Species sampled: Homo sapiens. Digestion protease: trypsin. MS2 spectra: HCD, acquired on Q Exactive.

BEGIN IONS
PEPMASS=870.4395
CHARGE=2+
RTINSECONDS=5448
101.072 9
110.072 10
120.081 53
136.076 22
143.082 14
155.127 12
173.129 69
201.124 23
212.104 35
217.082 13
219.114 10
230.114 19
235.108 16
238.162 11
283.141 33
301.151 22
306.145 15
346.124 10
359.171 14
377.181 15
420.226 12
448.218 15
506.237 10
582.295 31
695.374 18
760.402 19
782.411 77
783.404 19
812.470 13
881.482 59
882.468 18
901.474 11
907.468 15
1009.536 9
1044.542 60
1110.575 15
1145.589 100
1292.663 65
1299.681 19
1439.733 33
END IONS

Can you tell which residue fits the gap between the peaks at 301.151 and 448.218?
The separation is 147.067, consistent with phenylalanine (F) at residue mass 147.068.

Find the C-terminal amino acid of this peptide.
R, that is, arginine.

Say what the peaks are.
1145.589 is y10 | 782.411 is y7 | 173.129 is SL-CO internal | 1292.663 is y11 | 1044.542 is y9 | 881.482 is y8 | 120.081 is imm F | 212.104 is b3-H2O | 283.141 is b4-H2O | 1439.733 is y12 | 582.295 is y5 | 201.124 is SL internal | 301.151 is b4 | 136.076 is imm Y | 230.114 is b3 | 695.374 is y6 | 448.218 is b5 | 306.145 is SAF internal | 377.181 is ASAF internal | 143.082 is b2 | 420.226 is a5 | 238.162 is y2 | 219.114 is AF internal | 101.072 is imm Q

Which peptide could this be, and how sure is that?
AASAFFTYVSLSQEGR[+6.0201]
Confidence: 0.99
Also possible: -

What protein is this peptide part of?
Cytosolic acyl coenzyme A thioester hydrolase (ACOT7, O00154), residues 325 to 340.

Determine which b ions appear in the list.
b2, b3, b4 and b5.

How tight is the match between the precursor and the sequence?
We calculate m/z 870.4384, so the error is +1.3 ppm.

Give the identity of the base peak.
m/z 1145.589 is y10: the last 10 residues (TYVSLSQEGR), charge 1+.